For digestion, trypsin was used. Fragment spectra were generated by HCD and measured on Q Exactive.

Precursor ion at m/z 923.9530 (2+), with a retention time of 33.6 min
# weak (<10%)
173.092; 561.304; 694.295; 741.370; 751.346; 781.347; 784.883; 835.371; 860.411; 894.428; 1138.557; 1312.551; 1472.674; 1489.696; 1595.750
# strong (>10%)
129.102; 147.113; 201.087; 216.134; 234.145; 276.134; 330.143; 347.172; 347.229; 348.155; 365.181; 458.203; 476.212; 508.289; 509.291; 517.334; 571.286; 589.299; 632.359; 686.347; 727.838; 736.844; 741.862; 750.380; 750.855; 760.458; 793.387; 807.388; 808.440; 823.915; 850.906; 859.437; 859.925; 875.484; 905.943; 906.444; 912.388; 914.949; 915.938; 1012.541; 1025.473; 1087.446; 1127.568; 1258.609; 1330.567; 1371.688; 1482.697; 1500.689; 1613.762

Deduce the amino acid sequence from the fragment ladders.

The precursor ion (m/z 923.9530, charge 2+) has a neutral mass of 1845.891 Da.

y fragments, read from the C-terminus, starting with one water and one proton (19.018):
y1 147.113: +128.095 = K
y2 234.145: +87.032 = S
y3 347.229: +113.084 = L/I
y5 517.334: +170.105 = a gap consistent with A + V, or G + L/I
y6 632.359: +115.025 = D
y7 760.458: +128.099 = K
y8 875.484: +115.026 = D
y9 1012.541: +137.057 = H
y10 1127.568: +115.027 = D
y11 1258.609: +131.041 = M
y12 1371.688: +113.079 = L/I
What remains between the final y ion and the whole peptide (MH+)? 475.21 = a gap of unknown composition

b ions read from the N-terminal end; the starting point is a proton (1.007):
b2 201.087: +200.080 = a gap consistent with A + E
b3 348.155: +147.068 = F
b4 476.212: +128.057 = Q
b5 589.299: +113.087 = L/I
b7 835.371: +246.072 = a gap consistent with D + M
b9 1087.446: +252.075 = a gap consistent with D + H
b11 1330.567: +243.121 = a gap consistent with D + K, or R + S
b13 1500.689: +170.122 = a gap consistent with A + V, or G + L/I
b14 1613.762: +113.073 = L/I
MH+ less water exceeds the last b ion by 215.13, corresponding to a gap consistent with K + S

Result: <200.080>FQLMDHDKD<170.122>LSK, incomplete where a mass is shown. Each L may be isoleucine.

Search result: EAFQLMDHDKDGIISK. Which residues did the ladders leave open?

200.080 Da is EA, whose residues add up to 200.080.
170.122 Da is GI, whose residues add up to 170.106.
Calculated mass 1845.893 Da; observed 1845.891 Da.

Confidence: 0.99
Ions assigned:
129.102  y1-H2O
147.113  y1
173.092  a2
201.087  b2
216.134  y2-H2O
234.145  y2
276.134  int FQ
330.143  b3-H2O
347.172  int AFQ
347.229  y3
348.155  b3
458.203  b4-H2O
476.212  b4
517.334  y5
561.304  a5
571.286  b5-H2O
589.299  b5
632.359  y6
686.347  y12++
694.295  b12++
741.370  y13-H2O++
741.862  y13-NH3++
750.380  y13++
750.855  b13++
760.458  y7
807.388  b14++
823.915  y14++
835.371  b7
850.906  b15++
859.437  y15++
875.484  y8
914.949  parent-H2O++
1012.541  y9
1087.446  b9
1127.568  y10
1258.609  y11
1312.551  b11-H2O
1330.567  b11
1371.688  y12
1500.689  b13
1595.750  b14-H2O
1613.762  b14